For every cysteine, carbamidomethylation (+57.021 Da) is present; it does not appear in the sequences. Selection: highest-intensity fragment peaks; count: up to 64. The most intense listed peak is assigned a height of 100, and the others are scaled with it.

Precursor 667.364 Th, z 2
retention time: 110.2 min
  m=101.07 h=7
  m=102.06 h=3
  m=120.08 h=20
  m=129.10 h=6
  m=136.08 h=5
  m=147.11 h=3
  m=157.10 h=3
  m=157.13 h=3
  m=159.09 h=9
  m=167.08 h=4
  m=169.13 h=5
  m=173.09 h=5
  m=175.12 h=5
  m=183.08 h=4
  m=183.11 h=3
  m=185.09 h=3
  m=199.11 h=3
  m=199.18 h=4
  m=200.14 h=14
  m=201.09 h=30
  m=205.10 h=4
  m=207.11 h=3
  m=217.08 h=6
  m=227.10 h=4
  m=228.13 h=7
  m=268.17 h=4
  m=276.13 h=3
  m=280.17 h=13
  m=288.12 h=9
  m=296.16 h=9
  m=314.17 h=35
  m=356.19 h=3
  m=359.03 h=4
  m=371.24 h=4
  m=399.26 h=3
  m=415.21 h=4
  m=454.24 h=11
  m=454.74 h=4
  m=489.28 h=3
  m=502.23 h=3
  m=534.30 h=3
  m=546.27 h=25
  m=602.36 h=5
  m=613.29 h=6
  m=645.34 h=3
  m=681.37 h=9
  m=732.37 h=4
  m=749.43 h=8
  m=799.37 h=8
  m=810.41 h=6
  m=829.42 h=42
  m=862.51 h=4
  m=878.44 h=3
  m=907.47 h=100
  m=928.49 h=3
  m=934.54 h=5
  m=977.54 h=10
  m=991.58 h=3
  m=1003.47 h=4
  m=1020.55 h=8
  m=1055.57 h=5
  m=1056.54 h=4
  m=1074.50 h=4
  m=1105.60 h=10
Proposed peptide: EALLPEFYPVR
Probability: 0.99
Mods: none
Chemical formula: C64H96N14O17
Calculated monoisotopic mass: 1332.7078 Da
Explained intensity: 47%
Protein match: SMODS-associated and fused to various effectors domain-containing protein (RL1944, Q1MHX3)
Residues: 164-174
Precursor neutral mass: 1332.713 Da
Matched peaks:
  m=101.07 h=7 [?]
  m=102.06 h=3 [a(1)]
  m=120.08 h=20 [immonium F]
  m=129.10 h=6 [?]
  m=136.08 h=5 [immonium Y]
  m=147.11 h=3 [?]
  m=157.10 h=3 [?]
  m=157.13 h=3 [?]
  m=159.09 h=9 [?]
  m=167.08 h=4 [?]
  m=169.13 h=5 [?]
  m=173.09 h=5 [a(2)]
  m=175.12 h=5 [y(1)]
  m=183.08 h=4 [b(2)-H2O]
  m=183.11 h=3 [?]
  m=185.09 h=3 [?]
  m=199.11 h=3 [int. PE-CO]
  m=199.18 h=4 [?]
  m=200.14 h=14 [?]
  m=201.09 h=30 [b(2)]
  m=205.10 h=4 [?]
  m=207.11 h=3 [?]
  m=217.08 h=6 [?]
  m=227.10 h=4 [int. PE]
  m=228.13 h=7 [?]
  m=268.17 h=4 [?]
  m=276.13 h=3 [?]
  m=280.17 h=13 [?]
  m=288.12 h=9 [?]
  m=296.16 h=9 [b(3)-H2O]
  m=314.17 h=35 [b(3)]
  m=356.19 h=3 [?]
  m=359.03 h=4 [?]
  m=371.24 h=4 [y(3)]
  m=399.26 h=3 [?]
  m=415.21 h=4 [?]
  m=454.24 h=11 [y(7)²⁺]
  m=454.74 h=4 [?]
  m=489.28 h=3 [?]
  m=502.23 h=3 [?]
  m=534.30 h=3 [y(4)]
  m=546.27 h=25 [?]
  m=602.36 h=5 [?]
  m=613.29 h=6 [?]
  m=645.34 h=3 [?]
  m=681.37 h=9 [y(5)]
  m=732.37 h=4 [?]
  m=749.43 h=8 [?]
  m=799.37 h=8 [?]
  m=810.41 h=6 [y(6)]
  m=829.42 h=42 [?]
  m=862.51 h=4 [?]
  m=878.44 h=3 [?]
  m=907.47 h=100 [y(7)]
  m=928.49 h=3 [?]
  m=934.54 h=5 [?]
  m=977.54 h=10 [?]
  m=991.58 h=3 [?]
  m=1003.47 h=4 [?]
  m=1020.55 h=8 [y(8)]
  m=1055.57 h=5 [?]
  m=1056.54 h=4 [?]
  m=1074.50 h=4 [?]
  m=1105.60 h=10 [?]
Likely interfering peptide: VQGDAAAWFGAVPSVPAACK (3+), giving y(1) 147.11, b(2) 228.13, y(5) 546.27, b(7) 613.29, y(6) 645.34, y(7) 732.37, b(8) 799.37, y(8) 829.42, y(9) 928.49, y(11) 1056.54, b(11) 1074.50

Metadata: Proteins were digested with trypsin. Run on Orbitrap Exploris 480, fragmented with HCD.